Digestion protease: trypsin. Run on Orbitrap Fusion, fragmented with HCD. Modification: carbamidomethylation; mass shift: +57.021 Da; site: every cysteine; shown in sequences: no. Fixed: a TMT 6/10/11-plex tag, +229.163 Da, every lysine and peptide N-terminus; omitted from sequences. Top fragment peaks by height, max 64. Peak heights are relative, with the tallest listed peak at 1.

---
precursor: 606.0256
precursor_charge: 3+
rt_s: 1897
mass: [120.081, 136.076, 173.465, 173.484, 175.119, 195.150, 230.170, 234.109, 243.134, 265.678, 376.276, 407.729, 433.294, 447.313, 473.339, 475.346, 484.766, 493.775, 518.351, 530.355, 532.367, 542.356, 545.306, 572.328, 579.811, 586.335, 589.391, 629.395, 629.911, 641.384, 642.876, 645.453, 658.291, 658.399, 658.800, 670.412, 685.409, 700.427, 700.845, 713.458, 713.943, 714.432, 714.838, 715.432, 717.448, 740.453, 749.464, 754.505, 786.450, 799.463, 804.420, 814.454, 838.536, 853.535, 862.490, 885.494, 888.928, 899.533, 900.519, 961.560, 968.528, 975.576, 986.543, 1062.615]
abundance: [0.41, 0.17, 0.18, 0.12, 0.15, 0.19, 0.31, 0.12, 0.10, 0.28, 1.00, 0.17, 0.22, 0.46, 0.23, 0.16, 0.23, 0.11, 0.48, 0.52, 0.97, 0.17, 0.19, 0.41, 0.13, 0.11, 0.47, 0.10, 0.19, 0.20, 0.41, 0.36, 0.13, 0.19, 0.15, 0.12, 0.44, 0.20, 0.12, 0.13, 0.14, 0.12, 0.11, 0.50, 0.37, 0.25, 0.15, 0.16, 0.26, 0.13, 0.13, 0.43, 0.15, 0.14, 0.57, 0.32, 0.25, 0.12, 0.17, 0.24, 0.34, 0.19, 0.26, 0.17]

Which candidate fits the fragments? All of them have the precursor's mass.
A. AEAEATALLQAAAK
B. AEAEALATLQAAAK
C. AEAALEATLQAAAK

Chosen: C (AEAALEATLQAAAK). Series b and y, matched ions: 7 for A, 9 for B and 11 for C.

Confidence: 99%
Explained peaks: 376.276 [y1 +K]; 447.313 [y2 +A]; 518.351 [y3 +A]; 589.391 [y4 +A]; 717.448 [y5 +Q]; 658.399 [y11^2]; 572.328 [b4]; 685.409 [b5 +L]; 814.454 [b6 +E]; 885.494 [b7 +A]; 986.543 [b8 +T]; 700.427 [y5-NH3]; 968.528 [b8-H2O]; 230.170 [intact tag]